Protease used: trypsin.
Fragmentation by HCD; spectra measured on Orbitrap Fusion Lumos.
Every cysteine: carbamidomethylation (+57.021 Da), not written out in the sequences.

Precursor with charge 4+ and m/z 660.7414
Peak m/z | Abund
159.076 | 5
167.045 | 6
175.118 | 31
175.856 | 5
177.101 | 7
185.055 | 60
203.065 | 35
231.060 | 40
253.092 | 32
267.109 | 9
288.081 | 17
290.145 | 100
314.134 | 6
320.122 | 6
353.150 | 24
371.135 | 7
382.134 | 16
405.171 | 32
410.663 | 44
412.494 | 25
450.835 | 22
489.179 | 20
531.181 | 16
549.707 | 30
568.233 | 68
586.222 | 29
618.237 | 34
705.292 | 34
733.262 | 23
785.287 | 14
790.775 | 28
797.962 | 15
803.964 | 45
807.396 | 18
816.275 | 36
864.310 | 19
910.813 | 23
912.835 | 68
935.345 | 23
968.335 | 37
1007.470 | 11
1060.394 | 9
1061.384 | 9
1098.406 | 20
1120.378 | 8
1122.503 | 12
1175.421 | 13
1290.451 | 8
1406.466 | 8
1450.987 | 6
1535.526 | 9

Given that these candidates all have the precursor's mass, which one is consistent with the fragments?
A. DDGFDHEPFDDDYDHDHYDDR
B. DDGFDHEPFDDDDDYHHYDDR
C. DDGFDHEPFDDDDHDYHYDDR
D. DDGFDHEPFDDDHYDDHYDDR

DDGFDHEPFDDDHYDDHYDDR, candidate D. Matched b and y ions: 24 for A, 22 for B, 22 for C and 27 for D.

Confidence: 0.99
Interpreted peaks: {"290.145": "y2", "912.835": "y14^2", "568.233": "y4", "803.964": "y19^3", "410.663": "y6^2", "231.060": "b2", "968.335": "b16^2", "816.275": "b7", "203.065": "a2", "618.237": "y9^2", "705.292": "y5", "405.171": "y3", "253.092": "DH internal", "175.118": "y1", "549.707": "y8^2", "790.775": "y12^2", "412.494": "y9^3", "353.150": "y5^2", "910.813": "b15^2", "935.345": "y7", "733.262": "y11^2", "450.835": "y10^3", "1098.406": "y8", "489.179": "y11^3", "864.310": "y13^2", "288.081": "b3", "382.134": "DHE internal", "531.181": "DDHY internal", "1175.421": "b10", "267.109": "HE internal", "1060.394": "b9", "1290.451": "b11", "320.122": "DGF internal"}